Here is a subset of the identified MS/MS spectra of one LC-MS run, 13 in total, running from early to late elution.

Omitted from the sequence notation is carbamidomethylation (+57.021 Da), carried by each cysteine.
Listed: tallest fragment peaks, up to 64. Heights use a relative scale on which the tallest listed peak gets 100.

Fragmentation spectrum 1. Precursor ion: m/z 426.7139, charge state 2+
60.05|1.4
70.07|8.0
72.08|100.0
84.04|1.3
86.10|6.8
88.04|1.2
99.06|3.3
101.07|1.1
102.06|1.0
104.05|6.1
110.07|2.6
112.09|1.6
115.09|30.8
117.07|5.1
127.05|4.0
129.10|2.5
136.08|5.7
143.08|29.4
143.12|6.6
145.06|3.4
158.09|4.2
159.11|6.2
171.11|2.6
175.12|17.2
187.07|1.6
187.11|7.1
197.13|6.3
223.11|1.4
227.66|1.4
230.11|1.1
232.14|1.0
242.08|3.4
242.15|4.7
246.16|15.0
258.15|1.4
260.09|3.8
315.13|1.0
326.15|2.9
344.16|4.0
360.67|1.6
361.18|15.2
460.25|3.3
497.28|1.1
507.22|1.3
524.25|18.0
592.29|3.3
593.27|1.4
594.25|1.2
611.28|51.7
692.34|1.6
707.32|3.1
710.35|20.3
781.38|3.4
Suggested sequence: AAVSYGER (high)
Mass error: -0.6 ppm
Ions assigned: imm S = 60.05; imm V = 72.08; imm E-H2O = 84.04; imm E = 102.06; imm R-NH3 = 112.09; a2 = 115.09; imm Y = 136.08; b2 = 143.08; internal AV-CO = 143.12; y1-NH3 = 158.09; internal VS-CO = 159.11; internal AV = 171.11; y1 = 175.12; internal GE = 187.07; internal VS = 187.11; b3 = 242.15; internal AVS = 258.15; y3-NH3 = 344.16; y3 = 361.18; y4-NH3 = 507.22; y4 = 524.25; y5-H2O = 593.27; y5-NH3 = 594.25; y5 = 611.28; y6-H2O = 692.34; y6 = 710.35; y7 = 781.38

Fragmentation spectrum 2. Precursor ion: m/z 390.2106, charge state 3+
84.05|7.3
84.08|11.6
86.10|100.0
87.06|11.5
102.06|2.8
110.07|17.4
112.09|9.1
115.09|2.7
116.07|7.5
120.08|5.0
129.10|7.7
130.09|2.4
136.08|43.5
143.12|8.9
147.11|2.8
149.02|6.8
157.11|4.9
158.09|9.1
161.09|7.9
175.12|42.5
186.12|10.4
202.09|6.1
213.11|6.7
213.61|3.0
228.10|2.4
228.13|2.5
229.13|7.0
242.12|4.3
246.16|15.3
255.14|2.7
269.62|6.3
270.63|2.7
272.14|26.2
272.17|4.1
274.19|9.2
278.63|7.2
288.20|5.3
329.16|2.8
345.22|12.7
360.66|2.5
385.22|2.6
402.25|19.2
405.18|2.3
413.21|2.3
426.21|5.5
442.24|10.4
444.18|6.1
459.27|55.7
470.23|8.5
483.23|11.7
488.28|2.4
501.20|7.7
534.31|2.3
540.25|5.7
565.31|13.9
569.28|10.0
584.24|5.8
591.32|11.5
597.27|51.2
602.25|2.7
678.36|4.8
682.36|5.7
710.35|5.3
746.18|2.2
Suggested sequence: RDPGGGGINVAR (high)
Mass error: -0.8 ppm; From protein: 6-phosphofructokinase (pfkB, Q1D9T1); Location: 35-46; Organism: Myxococcus xanthus
Ions assigned: imm L/I = 86.10; imm N = 87.06; imm R-NH3 = 112.09; y1-H2O = 157.11; y1-NH3 = 158.09; y1 = 175.12; b4^2 = 213.61; internal IN = 228.13; y2-NH3 = 229.13; b5^2 = 242.12; y2 = 246.16; b6^2 = 270.63; b2 = 272.14; y3 = 345.22; b4 = 426.21; y4-NH3 = 442.24; y4 = 459.27; b5 = 483.23; b6 = 540.25; a7 = 569.28; b7 = 597.27; a8 = 682.36; b8 = 710.35

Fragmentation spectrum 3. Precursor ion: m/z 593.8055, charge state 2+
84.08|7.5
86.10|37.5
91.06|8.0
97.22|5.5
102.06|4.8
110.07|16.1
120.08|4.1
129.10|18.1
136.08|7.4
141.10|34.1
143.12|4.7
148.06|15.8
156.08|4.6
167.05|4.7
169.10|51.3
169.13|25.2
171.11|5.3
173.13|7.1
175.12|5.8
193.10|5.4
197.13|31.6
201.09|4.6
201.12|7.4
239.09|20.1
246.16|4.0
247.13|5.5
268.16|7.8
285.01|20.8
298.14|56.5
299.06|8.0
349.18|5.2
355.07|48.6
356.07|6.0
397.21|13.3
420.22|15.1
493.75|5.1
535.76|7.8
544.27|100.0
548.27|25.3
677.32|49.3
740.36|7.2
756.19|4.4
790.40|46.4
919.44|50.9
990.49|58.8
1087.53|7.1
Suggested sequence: VPAEIEQASSR (high)
Mass error: -2.1 ppm; From protein: M3 family oligoendopeptidase (MXAN_3583, Q1D6F0); Location: 237-247; Organism: Myxococcus xanthus
Ions assigned: imm L/I = 86.10; imm E = 102.06; internal PA-CO = 141.10; internal PA = 169.10; a2 = 169.13; y1 = 175.12; b2 = 197.13; internal AE = 201.09; b3 = 268.16; internal PAE = 298.14; y3 = 349.18; b4 = 397.21; y4 = 420.22; y10-NH3^2 = 535.76; y10^2 = 544.27; y5 = 548.27; y6 = 677.32; y7 = 790.40; y8 = 919.44; y9 = 990.49; y10 = 1087.53

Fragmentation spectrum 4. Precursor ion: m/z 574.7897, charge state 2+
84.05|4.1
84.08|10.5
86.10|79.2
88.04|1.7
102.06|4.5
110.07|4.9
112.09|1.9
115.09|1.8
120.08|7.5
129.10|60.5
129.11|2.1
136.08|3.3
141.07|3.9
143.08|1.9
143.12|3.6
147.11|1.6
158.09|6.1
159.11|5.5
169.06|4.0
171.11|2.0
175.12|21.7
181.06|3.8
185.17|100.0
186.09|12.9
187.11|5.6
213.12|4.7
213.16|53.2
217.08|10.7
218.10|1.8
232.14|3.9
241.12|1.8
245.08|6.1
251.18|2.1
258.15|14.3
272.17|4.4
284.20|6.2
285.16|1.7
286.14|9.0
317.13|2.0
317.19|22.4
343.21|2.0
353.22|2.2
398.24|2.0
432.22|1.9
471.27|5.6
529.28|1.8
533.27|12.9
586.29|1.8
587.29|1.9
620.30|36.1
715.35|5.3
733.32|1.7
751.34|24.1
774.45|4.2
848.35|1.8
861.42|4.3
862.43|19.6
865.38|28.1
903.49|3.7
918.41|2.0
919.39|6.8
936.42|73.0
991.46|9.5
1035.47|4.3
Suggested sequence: LVANMSTDAAR (high)
Mass error: -0.6 ppm; From protein: Lipoprotein (MXAN_3698, Q1D638); Location: 188-198; Organism: Myxococcus xanthus
Ions assigned: imm L/I = 86.10; imm D = 88.04; imm R-NH3 = 112.09; internal AA-CO = 115.09; imm R = 129.11; internal AA = 143.08; internal VA-CO = 143.12; y1-NH3 = 158.09; internal VA = 171.11; y1 = 175.12; a2 = 185.17; internal AN = 186.09; b2 = 213.16; internal TD = 217.08; b3 = 284.20; internal VAN = 285.16; y3 = 317.19; b4 = 398.24; y4 = 432.22; b5 = 529.28; y5 = 533.27; y6 = 620.30; y7 = 751.34; y8-NH3 = 848.35; y8 = 865.38; y9-H2O = 918.41; y9-NH3 = 919.39; y9 = 936.42

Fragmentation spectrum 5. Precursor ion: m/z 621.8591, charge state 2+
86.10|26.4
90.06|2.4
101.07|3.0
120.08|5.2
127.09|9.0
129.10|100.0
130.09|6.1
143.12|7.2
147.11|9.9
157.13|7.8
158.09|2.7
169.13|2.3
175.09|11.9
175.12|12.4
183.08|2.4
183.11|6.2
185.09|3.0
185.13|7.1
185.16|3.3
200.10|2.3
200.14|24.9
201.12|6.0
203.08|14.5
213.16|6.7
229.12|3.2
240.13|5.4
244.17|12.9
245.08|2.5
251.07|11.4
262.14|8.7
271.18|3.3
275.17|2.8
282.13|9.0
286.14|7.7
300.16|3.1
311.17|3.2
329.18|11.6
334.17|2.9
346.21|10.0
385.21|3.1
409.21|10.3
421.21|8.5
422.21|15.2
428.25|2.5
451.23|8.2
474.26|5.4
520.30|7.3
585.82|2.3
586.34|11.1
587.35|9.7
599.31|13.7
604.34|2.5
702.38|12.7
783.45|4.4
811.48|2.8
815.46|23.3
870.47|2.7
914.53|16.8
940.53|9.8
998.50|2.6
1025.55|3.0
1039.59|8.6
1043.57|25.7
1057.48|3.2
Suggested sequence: AKEVLDIQAGAK (high)
Mass error: +4.6 ppm; From protein: Arginine N-succinyltransferase (MXAN_6454, Q1CYE6); Location: 323-334; Organism: Myxococcus xanthus
Ions assigned: imm L/I = 86.10; imm Q = 101.07; y1-H2O = 129.10; y1-NH3 = 130.09; y1 = 147.11; b2-NH3 = 183.11; internal AGA = 200.10; b2 = 200.14; y2-NH3 = 201.12; y3 = 275.17; b3-H2O = 311.17; b3 = 329.18; y4 = 346.21; b4 = 428.25; y5 = 474.26; y11^2 = 586.34; y6 = 587.35; y7 = 702.38; y8 = 815.46; y9 = 914.53; y10 = 1043.57

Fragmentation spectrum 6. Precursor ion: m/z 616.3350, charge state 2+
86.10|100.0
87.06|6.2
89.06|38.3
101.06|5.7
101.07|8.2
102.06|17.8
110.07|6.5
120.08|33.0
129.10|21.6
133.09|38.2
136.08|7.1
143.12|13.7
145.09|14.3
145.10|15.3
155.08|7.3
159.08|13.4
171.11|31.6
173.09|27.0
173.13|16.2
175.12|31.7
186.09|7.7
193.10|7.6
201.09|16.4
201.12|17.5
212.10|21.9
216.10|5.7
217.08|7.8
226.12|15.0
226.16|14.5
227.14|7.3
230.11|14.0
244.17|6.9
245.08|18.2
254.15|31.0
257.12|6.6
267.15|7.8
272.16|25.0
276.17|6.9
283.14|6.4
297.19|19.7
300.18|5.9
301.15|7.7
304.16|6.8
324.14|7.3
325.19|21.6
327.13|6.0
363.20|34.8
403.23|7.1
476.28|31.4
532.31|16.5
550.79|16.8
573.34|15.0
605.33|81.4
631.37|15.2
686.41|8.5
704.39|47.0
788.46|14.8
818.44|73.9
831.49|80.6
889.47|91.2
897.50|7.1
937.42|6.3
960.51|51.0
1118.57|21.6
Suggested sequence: LGTAANVELSTR (high)
Mass error: -1.1 ppm; From protein: Ig domain protein (MXAN_5098, Q1D271); Location: 537-548; Organism: Myxococcus xanthus
Ions assigned: imm L/I = 86.10; imm N = 87.06; imm E = 102.06; a2 = 143.12; internal TA-CO = 145.10; internal TA-H2O = 155.08; internal GT = 159.08; b2 = 171.11; internal TA = 173.09; internal LS-CO = 173.13; y1 = 175.12; internal AN = 186.09; internal LS = 201.12; internal GTA-H2O = 212.10; internal GTA = 230.11; a3 = 244.17; b3-H2O = 254.15; internal AAN = 257.12; b3 = 272.16; y2 = 276.17; internal GTAA = 301.15; b4-H2O = 325.19; y3 = 363.20; y4 = 476.28; y11-H2O^2 = 550.79; y5 = 605.33; y6 = 704.39; y7 = 818.44; y8 = 889.47; y9 = 960.51; y11 = 1118.57

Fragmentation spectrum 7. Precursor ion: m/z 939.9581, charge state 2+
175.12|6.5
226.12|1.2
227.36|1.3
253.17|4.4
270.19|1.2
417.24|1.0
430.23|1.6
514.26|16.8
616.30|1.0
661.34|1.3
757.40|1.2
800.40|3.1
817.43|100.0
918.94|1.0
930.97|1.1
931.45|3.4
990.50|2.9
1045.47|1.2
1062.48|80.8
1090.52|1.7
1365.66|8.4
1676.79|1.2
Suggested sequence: LREDFQSADPQFGNVR (fairly high)
Mass error: -0.2 ppm; From protein: TonB dependent receptor (MXAN_5023, Q1D2E5); Location: 679-694; Organism: Myxococcus xanthus
Ions assigned: y1 = 175.12; internal PQ = 226.12; b2-NH3 = 253.17; b2 = 270.19; b4 = 514.26; b5 = 661.34; y7-NH3 = 800.40; y7 = 817.43; precursor-NH3^2 = 931.45; b9 = 1062.48; y10 = 1090.52; y12 = 1365.66

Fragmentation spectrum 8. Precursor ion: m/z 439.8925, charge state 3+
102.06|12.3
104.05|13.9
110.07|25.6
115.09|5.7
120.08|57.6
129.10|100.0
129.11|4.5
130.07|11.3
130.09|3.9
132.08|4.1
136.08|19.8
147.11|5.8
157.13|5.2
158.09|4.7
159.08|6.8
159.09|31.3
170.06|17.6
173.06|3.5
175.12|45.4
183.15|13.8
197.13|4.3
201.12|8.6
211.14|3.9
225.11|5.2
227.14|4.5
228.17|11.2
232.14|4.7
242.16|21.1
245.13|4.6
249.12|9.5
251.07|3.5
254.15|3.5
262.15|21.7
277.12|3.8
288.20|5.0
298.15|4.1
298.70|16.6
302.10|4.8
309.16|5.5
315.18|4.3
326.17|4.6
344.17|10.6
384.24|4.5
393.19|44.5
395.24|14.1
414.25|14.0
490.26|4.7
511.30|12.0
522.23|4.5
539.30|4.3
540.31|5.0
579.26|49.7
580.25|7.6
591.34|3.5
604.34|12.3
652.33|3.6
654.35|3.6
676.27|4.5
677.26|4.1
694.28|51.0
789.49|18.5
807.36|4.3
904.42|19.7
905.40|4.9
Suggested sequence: VKWPIDGEMSR (high)
Mass error: +0.7 ppm; From protein: Lipoprotein (MXAN_5525, Q1D105); Location: 75-85; Organism: Myxococcus xanthus
Ions assigned: imm E = 102.06; imm M = 104.05; imm R = 129.11; y1-NH3 = 158.09; imm W = 159.09; internal DG = 173.06; y1 = 175.12; b2-NH3 = 211.14; b2 = 228.17; y2-NH3 = 245.13; y2 = 262.15; internal DGE = 302.10; internal KW = 315.18; y3 = 393.19; b3 = 414.25; b4 = 511.30; y4 = 522.23; y5 = 579.26; y6-H2O = 676.27; y6-NH3 = 677.26; y6 = 694.28; y7 = 807.36; y8 = 904.42

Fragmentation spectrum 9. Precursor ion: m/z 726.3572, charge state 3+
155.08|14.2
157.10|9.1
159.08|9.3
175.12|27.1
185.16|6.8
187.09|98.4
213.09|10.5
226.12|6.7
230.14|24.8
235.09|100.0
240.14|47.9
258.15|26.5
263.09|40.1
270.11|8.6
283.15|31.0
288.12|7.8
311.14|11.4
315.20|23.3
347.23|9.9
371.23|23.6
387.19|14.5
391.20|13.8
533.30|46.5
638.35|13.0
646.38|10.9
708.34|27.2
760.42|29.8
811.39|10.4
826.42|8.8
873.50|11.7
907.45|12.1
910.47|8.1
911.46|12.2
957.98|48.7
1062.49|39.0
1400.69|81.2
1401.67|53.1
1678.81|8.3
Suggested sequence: MMTGVEKPDEGELNIGETVK (fairly high)
Mass error: +4.9 ppm; From protein: Energy-dependent translational throttle protein EttA (mac1, Q1DEU5); Location: 370-389; Organism: Myxococcus xanthus
Ions assigned: internal GV = 157.10; internal TG = 159.08; internal PD = 213.09; a2 = 235.09; y5-H2O^2 = 258.15; b2 = 263.09; internal GET-H2O = 270.11; internal GET = 288.12; y3 = 347.23; internal TGVE = 387.19; y5 = 533.30; y6 = 646.38; y7 = 760.42; y8 = 873.50; y17^2 = 907.45; y18^2 = 957.98; y13 = 1400.69

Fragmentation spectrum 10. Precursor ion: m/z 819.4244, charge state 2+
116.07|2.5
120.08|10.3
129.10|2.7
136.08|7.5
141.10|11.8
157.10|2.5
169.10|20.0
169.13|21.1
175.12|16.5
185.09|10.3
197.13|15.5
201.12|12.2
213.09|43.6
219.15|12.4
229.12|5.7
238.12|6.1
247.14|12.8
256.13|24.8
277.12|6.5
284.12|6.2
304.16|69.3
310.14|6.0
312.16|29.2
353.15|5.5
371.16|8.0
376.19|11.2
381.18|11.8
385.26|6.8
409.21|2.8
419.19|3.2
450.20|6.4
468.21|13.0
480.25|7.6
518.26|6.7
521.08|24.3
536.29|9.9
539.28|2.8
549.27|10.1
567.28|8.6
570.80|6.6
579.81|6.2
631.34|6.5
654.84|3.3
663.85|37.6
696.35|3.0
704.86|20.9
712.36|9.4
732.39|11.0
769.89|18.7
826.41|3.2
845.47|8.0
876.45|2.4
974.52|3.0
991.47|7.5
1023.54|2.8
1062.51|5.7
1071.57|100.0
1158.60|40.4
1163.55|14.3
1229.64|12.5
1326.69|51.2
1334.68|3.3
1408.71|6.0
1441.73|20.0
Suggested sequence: VPDPASPELTIVDER (high)
Mass error: +2.1 ppm; From protein: Lipoprotein (MXAN_3102, Q1D7R8); Location: 363-377; Organism: Myxococcus xanthus
Ions assigned: internal PA-CO = 141.10; internal SP-CO = 157.10; internal PA = 169.10; a2 = 169.13; y1 = 175.12; internal SP = 185.09; b2 = 197.13; internal PD = 213.09; internal PAS-H2O = 238.12; internal PAS = 256.13; internal DPA = 284.12; y2 = 304.16; internal PDP = 310.14; b3 = 312.16; internal DPAS = 371.16; internal PDPA = 381.18; b4 = 409.21; y3 = 419.19; internal PDPAS = 468.21; b5 = 480.25; y4 = 518.26; y9^2 = 536.29; a6 = 539.28; b6-H2O = 549.27; b6 = 567.28; y10-H2O^2 = 570.80; y10^2 = 579.81; y5 = 631.34; y12-H2O^2 = 654.84; y12^2 = 663.85; y6 = 732.39; y14^2 = 769.89; y7 = 845.47; y8 = 974.52; y9 = 1071.57; y10 = 1158.60; y11 = 1229.64; y12 = 1326.69; b13 = 1334.68; y13 = 1441.73

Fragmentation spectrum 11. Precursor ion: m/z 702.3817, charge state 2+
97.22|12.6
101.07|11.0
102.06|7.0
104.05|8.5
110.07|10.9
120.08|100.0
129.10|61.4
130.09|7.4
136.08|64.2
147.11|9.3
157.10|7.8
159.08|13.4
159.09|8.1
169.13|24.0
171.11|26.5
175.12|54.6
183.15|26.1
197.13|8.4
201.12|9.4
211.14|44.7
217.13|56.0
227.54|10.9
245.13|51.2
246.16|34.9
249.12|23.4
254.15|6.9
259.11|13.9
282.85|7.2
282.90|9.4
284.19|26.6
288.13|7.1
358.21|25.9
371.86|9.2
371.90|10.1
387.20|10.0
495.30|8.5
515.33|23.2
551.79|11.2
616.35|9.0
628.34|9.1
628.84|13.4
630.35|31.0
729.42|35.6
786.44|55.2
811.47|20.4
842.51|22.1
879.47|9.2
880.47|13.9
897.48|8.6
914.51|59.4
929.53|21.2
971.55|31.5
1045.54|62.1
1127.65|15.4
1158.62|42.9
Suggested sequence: EFGVELVDVQIR (high)
Mass error: +2.3 ppm; From protein: Protein HflC (hflC, Q1D7J8); Location: 182-193; Organism: Myxococcus xanthus
Ions assigned: imm Q = 101.07; a1 = 102.06; imm F = 120.08; y1 = 175.12; a2 = 249.12; b2-H2O = 259.11; y4 = 515.33; y11-H2O^2 = 628.84; y5 = 630.35; y6 = 729.42; y7 = 842.51; y8 = 971.55; y10 = 1127.65
Likely also present: FPLMQGLQLEAR [z=2] - b2 = 245.13; y2 = 246.16; b3 = 358.21; y7 = 786.44; y8 = 914.51; y9 = 1045.54; y10 = 1158.62

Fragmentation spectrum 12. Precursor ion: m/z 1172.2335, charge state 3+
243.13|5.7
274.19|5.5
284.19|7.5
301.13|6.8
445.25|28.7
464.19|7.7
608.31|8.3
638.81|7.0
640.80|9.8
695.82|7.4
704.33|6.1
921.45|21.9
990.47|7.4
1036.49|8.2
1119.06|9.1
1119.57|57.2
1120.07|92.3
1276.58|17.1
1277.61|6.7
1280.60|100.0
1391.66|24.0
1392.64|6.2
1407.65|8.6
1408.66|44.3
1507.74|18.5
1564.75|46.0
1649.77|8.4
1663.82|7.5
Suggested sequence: YHYATGPLSGSAAMLETTVGVQPFDNQAYGNVR (high)
Mass error: +4.7 ppm; From protein: TolB protein protein (MXAN_2422, Q1D9N1); Location: 1005-1037; Organism: Myxococcus xanthus
Ions assigned: internal LE = 243.13; y2 = 274.19; b2 = 301.13; y4 = 445.25; b3 = 464.19; y5 = 608.31; b13^2 = 638.81; y11^2 = 640.80; y12-H2O^2 = 695.82; b14^2 = 704.33; y8 = 921.45; b9 = 990.47; y9 = 1036.49; y20^2 = 1120.07; b13 = 1276.58; y11 = 1280.60; y12-NH3 = 1391.66; b14 = 1407.65; y12 = 1408.66; y13 = 1507.74; y14 = 1564.75; b16 = 1649.77; y15 = 1663.82

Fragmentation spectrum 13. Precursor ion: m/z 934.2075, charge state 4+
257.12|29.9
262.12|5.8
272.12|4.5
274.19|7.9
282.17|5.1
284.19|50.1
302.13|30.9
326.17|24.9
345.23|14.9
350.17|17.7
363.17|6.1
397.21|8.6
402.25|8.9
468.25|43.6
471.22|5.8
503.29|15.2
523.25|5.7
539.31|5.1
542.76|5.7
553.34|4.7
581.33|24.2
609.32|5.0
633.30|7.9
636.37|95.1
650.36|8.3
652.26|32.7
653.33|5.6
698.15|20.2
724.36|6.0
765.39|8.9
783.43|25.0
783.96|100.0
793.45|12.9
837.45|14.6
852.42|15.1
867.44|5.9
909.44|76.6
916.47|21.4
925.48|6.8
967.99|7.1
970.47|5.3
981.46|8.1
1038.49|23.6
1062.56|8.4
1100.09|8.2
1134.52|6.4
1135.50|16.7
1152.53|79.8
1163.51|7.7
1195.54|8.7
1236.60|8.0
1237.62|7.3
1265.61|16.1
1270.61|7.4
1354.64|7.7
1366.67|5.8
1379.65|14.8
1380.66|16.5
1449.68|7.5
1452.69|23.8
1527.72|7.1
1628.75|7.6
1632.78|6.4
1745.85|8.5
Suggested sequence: GAQPVEAAIPFEHTTSGLNSVTFNINEGSDFTGAVR (fairly high)
Mass error: -0.3 ppm; From protein: Lipoprotein (MXAN_4900, Q1D2R6); Location: 138-173; Organism: Myxococcus xanthus
Ions assigned: b3 = 257.12; internal EAA = 272.12; y2 = 274.19; internal PVE = 326.17; y3 = 345.23; internal TFN = 363.17; internal PVEA = 397.21; y4 = 402.25; internal PVEAA = 468.25; internal NINE = 471.22; y5 = 503.29; internal PVEAAI = 581.33; y6 = 650.36; b7 = 653.33; b8 = 724.36; y7 = 765.39; b9 = 837.45; y8 = 852.42; y9 = 909.44; y10 = 1038.49; y11-H2O = 1134.52; y11-NH3 = 1135.50; y11 = 1152.53; y12 = 1265.61; y13 = 1379.65; y13 M+1 = 1380.66; y31-NH3^2 = 1632.78

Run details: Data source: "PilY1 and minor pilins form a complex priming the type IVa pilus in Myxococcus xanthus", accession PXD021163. The sample analysed here came from Myxococcus xanthus DK 1622. Sample details: strain: DK1622 derivative. The proteins were cleaved with trypsin. Mass spectrometer used: Q Exactive.